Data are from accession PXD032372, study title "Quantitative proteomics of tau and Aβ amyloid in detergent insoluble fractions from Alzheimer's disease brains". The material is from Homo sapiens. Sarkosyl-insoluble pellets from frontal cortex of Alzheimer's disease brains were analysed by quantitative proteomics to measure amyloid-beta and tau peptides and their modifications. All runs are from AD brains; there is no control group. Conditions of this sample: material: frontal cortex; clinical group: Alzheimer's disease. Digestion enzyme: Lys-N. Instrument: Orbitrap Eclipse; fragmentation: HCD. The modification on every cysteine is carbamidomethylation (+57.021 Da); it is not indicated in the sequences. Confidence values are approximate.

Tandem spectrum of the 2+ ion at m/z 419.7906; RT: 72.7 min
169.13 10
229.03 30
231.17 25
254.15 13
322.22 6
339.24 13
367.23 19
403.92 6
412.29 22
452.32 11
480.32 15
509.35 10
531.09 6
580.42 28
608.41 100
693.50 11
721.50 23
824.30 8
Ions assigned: 231.17 is y2+ | 367.23 is int. GIPV | 412.29 is b4+ | 509.35 is b5+ | 608.41 is b6+ | 693.50 is a7+ | 721.50 is b7+
Sequences that fit:
1) LKGIPVLV 0.80